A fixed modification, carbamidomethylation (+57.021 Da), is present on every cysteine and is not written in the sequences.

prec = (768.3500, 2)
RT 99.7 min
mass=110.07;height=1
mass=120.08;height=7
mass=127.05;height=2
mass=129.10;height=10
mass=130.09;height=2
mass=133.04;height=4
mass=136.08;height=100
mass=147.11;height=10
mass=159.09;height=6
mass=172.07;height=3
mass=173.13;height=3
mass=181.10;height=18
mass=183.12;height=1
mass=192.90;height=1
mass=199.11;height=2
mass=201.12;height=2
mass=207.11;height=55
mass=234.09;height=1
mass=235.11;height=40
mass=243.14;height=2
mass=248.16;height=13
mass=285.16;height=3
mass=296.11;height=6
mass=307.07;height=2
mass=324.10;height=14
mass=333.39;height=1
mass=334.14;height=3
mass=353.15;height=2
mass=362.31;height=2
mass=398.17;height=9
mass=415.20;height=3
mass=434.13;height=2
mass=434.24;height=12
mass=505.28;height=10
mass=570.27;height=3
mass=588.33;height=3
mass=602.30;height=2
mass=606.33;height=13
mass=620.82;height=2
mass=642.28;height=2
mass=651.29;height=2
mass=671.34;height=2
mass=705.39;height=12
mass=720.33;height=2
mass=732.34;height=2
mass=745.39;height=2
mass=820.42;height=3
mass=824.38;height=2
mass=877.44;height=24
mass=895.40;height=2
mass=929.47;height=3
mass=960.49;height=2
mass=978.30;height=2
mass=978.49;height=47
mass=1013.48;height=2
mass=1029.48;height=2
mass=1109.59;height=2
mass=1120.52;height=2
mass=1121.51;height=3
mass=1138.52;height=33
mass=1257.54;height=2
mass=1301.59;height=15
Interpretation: AYYCTGDVTAWTK
Estimated confidence: almost certain, 99%
Chemical formula: C69H98N16O22S
Precursor mass error: +6.0 ppm
Explained intensity: 83%
Bond coverage: 11 of 12
Observed mass: 1534.685 Da
Peaks accounted for: y1-18 (129.10), y1-17 (130.09), Imm-C(cam) (133.04), Imm-Y (136.08), y1 (147.11), Imm-W (159.09), int VT-28 (173.13), int VT-18 (183.12), int VT (201.12), a2 (207.11), b2 (235.11), y2 (248.16), int YC-28 (296.11), int YC (324.10), b3 (398.17), int CTGD (434.13), y3 (434.24), y4 (505.28), y5 (606.33), y11^2 (651.29), y6 (705.39), y7 (820.42), y8 (877.44), y9-18 (960.49), y9 (978.49), y10 (1138.52), y11 (1301.59)

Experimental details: Organism(s): Homo sapiens. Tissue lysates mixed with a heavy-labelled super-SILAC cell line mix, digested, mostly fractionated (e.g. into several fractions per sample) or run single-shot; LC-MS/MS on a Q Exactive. The sample: material: cell line. Fragmentation | HCD.